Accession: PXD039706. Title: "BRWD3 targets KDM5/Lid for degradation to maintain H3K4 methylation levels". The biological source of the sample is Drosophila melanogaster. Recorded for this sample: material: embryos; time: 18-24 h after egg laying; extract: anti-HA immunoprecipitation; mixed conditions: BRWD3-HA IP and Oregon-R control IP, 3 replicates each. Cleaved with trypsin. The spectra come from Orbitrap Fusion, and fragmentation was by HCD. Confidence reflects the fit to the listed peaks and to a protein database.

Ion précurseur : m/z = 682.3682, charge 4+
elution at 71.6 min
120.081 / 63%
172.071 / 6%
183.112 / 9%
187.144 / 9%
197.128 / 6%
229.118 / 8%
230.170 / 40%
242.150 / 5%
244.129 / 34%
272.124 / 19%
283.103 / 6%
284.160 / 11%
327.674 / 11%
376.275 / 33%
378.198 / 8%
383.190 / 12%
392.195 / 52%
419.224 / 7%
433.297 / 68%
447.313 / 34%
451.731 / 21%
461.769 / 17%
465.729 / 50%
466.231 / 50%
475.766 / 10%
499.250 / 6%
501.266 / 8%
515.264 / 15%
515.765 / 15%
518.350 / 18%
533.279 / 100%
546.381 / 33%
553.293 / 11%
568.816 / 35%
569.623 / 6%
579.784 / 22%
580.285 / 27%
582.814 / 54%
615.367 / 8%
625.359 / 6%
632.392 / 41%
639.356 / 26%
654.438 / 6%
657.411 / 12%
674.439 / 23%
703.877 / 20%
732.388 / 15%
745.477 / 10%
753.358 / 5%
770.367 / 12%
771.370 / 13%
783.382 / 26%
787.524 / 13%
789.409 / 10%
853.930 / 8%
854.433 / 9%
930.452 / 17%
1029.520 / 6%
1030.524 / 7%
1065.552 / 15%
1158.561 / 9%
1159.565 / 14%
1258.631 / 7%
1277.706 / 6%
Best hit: [+229.1629]-LGEH[+57.0215]NIDVLEGNEQFINAAK[+229.1629] (0.70); or [+229.1629]-LGE[+57.0215]HNIDVLEGNEQFINAAK[+229.1629] (0.05); or something unlisted (0.25)
Precursor neutral mass: 2725.444 Da
Fragment assignments (top candidate):
120.081 / 63% immonium F
172.071 / 6% ?
183.112 / 9% ?
187.144 / 9% ?
197.128 / 6% ?
229.118 / 8% ?
230.170 / 40% cleaved tag
242.150 / 5% ?
244.129 / 34% ?
272.124 / 19% ?
283.103 / 6% ?
284.160 / 11% ?
327.674 / 11% ?
376.275 / 33% y1
378.198 / 8% ?
383.190 / 12% ?
392.195 / 52% ?
419.224 / 7% b5 2+
433.297 / 68% ?
447.313 / 34% y2
451.731 / 21% ?
461.769 / 17% ?
465.729 / 50% ?
466.231 / 50% ?
475.766 / 10% b6 2+
499.250 / 6% ?
501.266 / 8% ?
515.264 / 15% ?
515.765 / 15% ?
518.350 / 18% y3
533.279 / 100% b7 2+
546.381 / 33% ?
553.293 / 11% ?
568.816 / 35% ?
569.623 / 6% ?
579.784 / 22% ?
580.285 / 27% ?
582.814 / 54% b8 2+
615.367 / 8% y4-NH3
625.359 / 6% ?
632.392 / 41% y4
639.356 / 26% b9 2+
654.438 / 6% ?
657.411 / 12% ?
674.439 / 23% ?
703.877 / 20% b10 2+
732.388 / 15% b11 2+
745.477 / 10% y5
753.358 / 5% ?
770.367 / 12% ?
771.370 / 13% ?
783.382 / 26% ?
787.524 / 13% ?
789.409 / 10% b12 2+
853.930 / 8% b13 2+
854.433 / 9% b13 2+ M+1
930.452 / 17% ?
1029.520 / 6% ?
1030.524 / 7% ?
1065.552 / 15% b7
1158.561 / 9% ?
1159.565 / 14% ?
1258.631 / 7% ?
1277.706 / 6% b9